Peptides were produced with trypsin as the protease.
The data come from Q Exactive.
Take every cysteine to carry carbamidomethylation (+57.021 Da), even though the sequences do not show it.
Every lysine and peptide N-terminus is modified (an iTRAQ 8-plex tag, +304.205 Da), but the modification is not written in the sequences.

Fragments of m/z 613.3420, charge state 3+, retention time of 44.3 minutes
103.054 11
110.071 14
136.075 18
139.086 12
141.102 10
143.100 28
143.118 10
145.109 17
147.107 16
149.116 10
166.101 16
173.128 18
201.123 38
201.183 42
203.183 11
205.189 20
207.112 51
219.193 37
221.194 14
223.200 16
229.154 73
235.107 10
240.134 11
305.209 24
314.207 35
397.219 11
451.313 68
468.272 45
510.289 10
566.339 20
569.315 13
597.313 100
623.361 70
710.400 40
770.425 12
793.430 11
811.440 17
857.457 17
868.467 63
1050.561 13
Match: YEITGISFGDK
Assignment confidence: 99%
Chemical formula: C70[13C]14H132N18[15N]2O25
Precursor mass error: -2.2 ppm
Share of listed intensity explained: 60%
Bond coverage: 10 of 10
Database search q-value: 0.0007
Source protein: Putative regulator of complement activation group 2 gene 1 (RCA2.1, A0A3Q9VGD5)
Location: 105-115
Protein's organism: Ctenopharyngodon idella
Precursor neutral mass: 1837.004 Da
Annotated peaks:
451.313 → y(1) +K
566.339 → y(2) +D
623.361 → y(3) +G
770.425 → y(4) +F
857.457 → y(5) +S
468.272 → b(1) +Y
597.313 → b(2) +E
710.400 → b(3) +I
811.440 → b(4) +T
868.467 → b(5) +G
793.430 → b(4)-H2O
1050.561 → b(7)-H2O
569.315 → a(2)
173.128 → internal IS-CO
201.123 → internal IS
207.112 → internal SF-CO
235.107 → internal SF
136.075 → immonium Y
305.209 → cleaved tag